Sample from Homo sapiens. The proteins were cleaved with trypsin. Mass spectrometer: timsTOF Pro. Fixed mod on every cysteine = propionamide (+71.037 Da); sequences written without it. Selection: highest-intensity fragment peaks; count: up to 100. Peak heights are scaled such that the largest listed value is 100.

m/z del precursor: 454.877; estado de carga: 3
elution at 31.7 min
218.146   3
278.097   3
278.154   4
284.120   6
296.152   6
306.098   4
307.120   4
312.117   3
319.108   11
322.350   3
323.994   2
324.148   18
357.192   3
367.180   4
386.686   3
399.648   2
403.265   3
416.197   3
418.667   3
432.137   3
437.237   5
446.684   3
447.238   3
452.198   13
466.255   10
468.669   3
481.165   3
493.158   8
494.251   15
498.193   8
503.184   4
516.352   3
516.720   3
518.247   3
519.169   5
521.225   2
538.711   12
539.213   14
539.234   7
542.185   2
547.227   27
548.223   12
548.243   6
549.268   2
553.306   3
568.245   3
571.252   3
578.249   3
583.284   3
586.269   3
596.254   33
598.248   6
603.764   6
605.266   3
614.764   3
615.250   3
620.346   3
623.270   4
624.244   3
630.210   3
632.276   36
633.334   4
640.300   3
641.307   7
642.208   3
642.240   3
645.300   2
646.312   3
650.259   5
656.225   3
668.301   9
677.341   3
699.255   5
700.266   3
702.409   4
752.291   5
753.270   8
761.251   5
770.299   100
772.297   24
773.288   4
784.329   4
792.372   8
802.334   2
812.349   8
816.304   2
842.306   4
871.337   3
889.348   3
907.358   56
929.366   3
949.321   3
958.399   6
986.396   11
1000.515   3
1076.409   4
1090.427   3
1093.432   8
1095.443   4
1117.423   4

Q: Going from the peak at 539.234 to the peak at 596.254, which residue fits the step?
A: The two peaks differ by 57.020; this matches glycine (G), residue mass 57.021.

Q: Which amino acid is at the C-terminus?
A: Residue: lysine (K).

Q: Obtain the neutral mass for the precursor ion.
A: It is 1361.609 Da, since (m/z − 1.00728) × 3 gives that value.

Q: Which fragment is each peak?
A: 278.154 (y2 +MK); 452.198 (y3 +C); 539.234 (y4 +S); 596.254 (y5 +G); 770.299 (y6 +C); 907.358 (y7 +H); 1093.432 (y8 +W); 547.227 (y8^2+); 603.764 (y9^2+ +I); 632.276 (y10^2+ +G); 521.225 (y4-18); 578.249 (y5-18); 752.291 (y6-18); 753.270 (y6-17); 889.348 (y7-18); 1076.409 (y8-17); 538.711 (y8-17^2+); 623.270 (y10-18^2+); 296.152 (internal WH-28); 319.108 (internal CGS); 324.148 (internal WH); 357.192 (internal GIW); 494.251 (internal GIWH); 498.193 (internal WHC); 539.213 (y8-17^2+ iso1)

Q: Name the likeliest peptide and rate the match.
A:
* VGIWHCGSCMK | very strong, 99%

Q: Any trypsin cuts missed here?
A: Missed cleavages: none.

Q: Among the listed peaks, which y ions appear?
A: y2, y3, y4, y5, y6, y7, y8, y9 and y10.

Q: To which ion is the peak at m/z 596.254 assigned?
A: The peak at m/z 596.254 is assigned to y5, which represents the last 5 residues (GSCMK), charge 1+.

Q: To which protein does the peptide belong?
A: Large ribosomal subunit protein eL43 (RPL37A, P61513), residues 52 to 62.